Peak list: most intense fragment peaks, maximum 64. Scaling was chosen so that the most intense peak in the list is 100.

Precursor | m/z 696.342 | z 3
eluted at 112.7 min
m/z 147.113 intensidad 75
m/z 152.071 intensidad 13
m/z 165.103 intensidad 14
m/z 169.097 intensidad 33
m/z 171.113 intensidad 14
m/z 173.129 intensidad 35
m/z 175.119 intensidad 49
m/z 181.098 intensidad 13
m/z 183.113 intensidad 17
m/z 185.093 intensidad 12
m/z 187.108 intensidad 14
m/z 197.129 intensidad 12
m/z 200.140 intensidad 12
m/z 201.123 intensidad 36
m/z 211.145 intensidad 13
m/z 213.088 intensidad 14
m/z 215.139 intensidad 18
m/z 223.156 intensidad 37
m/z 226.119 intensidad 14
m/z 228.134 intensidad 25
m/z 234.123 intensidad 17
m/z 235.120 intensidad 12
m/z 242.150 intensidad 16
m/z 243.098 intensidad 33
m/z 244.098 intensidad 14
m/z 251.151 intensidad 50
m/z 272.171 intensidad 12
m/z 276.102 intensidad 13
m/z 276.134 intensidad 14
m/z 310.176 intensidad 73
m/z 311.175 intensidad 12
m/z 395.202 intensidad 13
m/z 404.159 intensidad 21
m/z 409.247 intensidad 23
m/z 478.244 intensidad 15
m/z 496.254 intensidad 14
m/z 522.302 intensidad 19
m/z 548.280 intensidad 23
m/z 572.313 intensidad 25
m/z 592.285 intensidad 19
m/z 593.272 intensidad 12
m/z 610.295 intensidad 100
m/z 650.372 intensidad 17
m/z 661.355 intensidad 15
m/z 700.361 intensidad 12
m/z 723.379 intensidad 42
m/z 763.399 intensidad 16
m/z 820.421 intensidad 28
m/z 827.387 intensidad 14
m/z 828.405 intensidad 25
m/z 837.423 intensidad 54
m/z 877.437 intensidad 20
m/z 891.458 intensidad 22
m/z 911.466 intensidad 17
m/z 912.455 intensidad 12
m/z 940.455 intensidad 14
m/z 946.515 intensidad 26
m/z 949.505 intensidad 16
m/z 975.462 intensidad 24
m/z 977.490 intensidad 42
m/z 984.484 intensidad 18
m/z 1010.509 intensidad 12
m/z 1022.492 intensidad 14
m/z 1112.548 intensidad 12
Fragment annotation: 147.11 y1; 310.18 y2; 409.25 y3; 572.31 y4; 700.36 y5; 975.46 y7; 251.15 b2; 395.20 b4; 496.25 b5; 610.30 b6; 723.38 b7; 837.42 b8; 984.48 b9; 1112.55 b10; 911.47 y7-64; 478.24 b5-18; 592.29 b6-18; 593.27 b6-17; 223.16 a2; 171.11 int LG; 200.14 int NL-28; 228.13 int NL; 276.10 int QM(ox); 276.13 int FQ; 404.16 int QM(ox)Q
Call: HLGSTNLNFQM(ox)QQYVYK (99%)
Theoretical neutral mass: 2085.9942 Da | Termini: one end was not made by the enzyme | Order not fixed by the main ion series: H1-L2, G3-S4, M11-Q12

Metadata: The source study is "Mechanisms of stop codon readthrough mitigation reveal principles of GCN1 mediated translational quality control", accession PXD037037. The study covers Caenorhabditis elegans and Homo sapiens. Peptides were generated by digestion with trypsin. Mass spectrometer: Q Exactive HF. Fragmentation method: HCD.